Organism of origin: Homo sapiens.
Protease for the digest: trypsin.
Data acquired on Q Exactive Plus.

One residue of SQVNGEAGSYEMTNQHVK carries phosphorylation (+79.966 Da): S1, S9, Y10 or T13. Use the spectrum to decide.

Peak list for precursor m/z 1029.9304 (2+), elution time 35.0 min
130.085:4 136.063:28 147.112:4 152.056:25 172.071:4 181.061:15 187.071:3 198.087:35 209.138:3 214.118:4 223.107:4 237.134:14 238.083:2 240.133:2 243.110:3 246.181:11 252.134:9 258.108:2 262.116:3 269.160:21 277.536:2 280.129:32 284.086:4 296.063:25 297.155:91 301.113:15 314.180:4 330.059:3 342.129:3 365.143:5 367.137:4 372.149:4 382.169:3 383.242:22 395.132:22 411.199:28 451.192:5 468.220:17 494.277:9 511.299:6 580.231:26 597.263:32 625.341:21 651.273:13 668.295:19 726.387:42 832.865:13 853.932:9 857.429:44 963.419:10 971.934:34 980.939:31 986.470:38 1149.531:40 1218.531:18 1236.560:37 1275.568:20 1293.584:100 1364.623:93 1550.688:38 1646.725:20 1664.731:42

The residue carrying it is S1: S[Phospho]QVNGEAGSYEMTNQHVK. y11 at 1293.584, y12 at 1364.623 and y15 at 1664.731 can be explained by S1 but not by S9. Ion evidence (y11 at 1293.584, y12 at 1364.623 and y15 at 1664.731) fits S1, not Y10. The modification must be on S1, not on T13, to fit y7 at 857.429, y11 at 1293.584 and y12 at 1364.623.

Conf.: 99%
Assignments:
mz,ion
147.112,y1 +K
246.181,y2 +V
383.242,y3 +H
511.299,y4 +Q
625.341,y5 +N
726.387,y6 +T
857.429,y7 +M
986.470,y8 +E
1149.531,y9 +Y
1236.560,y10 +S
1293.584,y11 +G
1364.623,y12 +A
1550.688,y14 +GE
1664.731,y15 +N
832.865,y15^2
296.063,b2 +S[Phospho]Q
395.132,b3 +V
130.085,y1-NH3
1275.568,y11-H2O
1646.725,y15-H2O
198.087,b2-H3PO4
297.155,b3-H3PO4
411.199,b4-H3PO4
468.220,b5-H3PO4
597.263,b6-H3PO4
668.295,b7-H3PO4
367.137,a3
980.939,p-H3PO4^2
172.071,int NG
187.071,int GE
209.138,int HV-CO
214.118,int VN
237.134,int HV
243.110,int NQ
258.108,int GEA
301.113,int NGE
372.149,int NGEA